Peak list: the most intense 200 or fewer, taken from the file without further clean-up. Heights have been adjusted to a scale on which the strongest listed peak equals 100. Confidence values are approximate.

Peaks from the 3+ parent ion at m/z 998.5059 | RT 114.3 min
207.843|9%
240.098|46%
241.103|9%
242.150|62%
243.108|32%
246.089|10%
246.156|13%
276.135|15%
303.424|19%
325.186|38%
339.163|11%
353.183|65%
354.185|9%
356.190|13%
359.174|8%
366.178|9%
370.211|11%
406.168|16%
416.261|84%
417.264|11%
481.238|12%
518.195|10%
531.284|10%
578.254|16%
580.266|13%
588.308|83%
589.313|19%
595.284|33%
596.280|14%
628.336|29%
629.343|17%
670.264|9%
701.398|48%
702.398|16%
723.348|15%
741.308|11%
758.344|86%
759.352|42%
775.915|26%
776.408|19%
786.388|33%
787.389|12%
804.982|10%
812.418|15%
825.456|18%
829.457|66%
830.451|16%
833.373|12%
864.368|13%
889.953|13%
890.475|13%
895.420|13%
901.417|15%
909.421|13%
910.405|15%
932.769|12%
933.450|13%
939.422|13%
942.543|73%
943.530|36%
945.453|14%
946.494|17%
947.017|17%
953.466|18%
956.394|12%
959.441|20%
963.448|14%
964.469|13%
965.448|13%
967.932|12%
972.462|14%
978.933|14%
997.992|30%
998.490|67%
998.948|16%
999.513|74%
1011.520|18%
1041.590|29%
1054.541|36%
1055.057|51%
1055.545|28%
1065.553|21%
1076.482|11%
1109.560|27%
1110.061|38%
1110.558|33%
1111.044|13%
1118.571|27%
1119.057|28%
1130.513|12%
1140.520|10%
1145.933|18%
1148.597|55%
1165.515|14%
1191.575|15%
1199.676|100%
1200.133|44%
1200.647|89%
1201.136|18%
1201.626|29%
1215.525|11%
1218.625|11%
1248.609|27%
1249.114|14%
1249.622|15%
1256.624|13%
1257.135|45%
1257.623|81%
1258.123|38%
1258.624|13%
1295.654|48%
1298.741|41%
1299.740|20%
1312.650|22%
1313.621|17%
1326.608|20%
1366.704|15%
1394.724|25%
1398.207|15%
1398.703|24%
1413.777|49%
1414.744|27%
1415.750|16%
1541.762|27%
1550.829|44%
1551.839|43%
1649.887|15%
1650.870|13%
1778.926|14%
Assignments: 240.098 b2, 241.103 b2 M+1, 242.150 QI internal, 243.108 QN internal, 246.156 y2, 325.186 a3, 353.183 b3, 354.185 b3 M+1, 356.190 IQN internal, 366.178 EVH internal, 370.211 QIQ internal, 416.261 y4, 417.264 y4 M+1, 481.238 b4, 531.284 y5, 578.254 b5-NH3, 588.308 y6, 589.313 y6 M+1, 595.284 b5, 701.398 y7, 702.398 y7 M+1, 741.308 b6-NH3, 758.344 b6, 759.352 b6 M+1, 775.915 y15 2+, 812.418 y8-NH3, 825.456 y16 2+, 829.457 y8, 942.543 y9, 956.394 b8-NH3, 967.932 b17-H2O 2+, 1041.590 y10, 1054.541 y20 2+, 1109.560 y21-H2O 2+, 1110.061 y21-H2O 2+ M+1, 1110.558 y21-H2O 2+ M+2, 1118.571 y21 2+, 1199.676 y12, 1200.133 y22 2+, 1248.609 y23-NH3 2+, 1249.114 y23-NH3 2+ M+1, 1249.622 y23-NH3 2+ M+2, 1257.135 y23 2+, 1298.741 y13, 1299.740 y13 M+1, 1312.650 y24-NH3 2+, 1326.608 b11-H2O, 1413.777 y14, 1550.829 y15, 1551.839 y15 M+1, 1649.887 y16, 1778.926 y17
Proposed peptide: [Gln->pyro-Glu]-QQIQNYQSEIEVHDVGTVIQIGDGIAR
Confidence in the match: confident, 99%
Modifications: cyclisation to pyroglutamate on the N-terminus | Precursor mass error: +2.3 ppm | Backbone bonds with an ion: 20 of 26 | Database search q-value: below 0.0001 | Observed mass: 2992.496 Da | Stretches of unproven order: Q1-Q2, S8-I10, G16-T17, G24-I25, A26-R27

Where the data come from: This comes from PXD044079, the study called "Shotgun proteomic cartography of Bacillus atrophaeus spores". Sample species: Bacillus atrophaeus ATCC 9372. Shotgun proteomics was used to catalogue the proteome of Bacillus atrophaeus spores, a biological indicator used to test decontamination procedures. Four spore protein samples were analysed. Sample details: strain: ATCC 9372; material: spores; extract: SDS-PAGE single band, trypsin digest. The peptides come from proteins digested with trypsin. The data come from Q Exactive HF.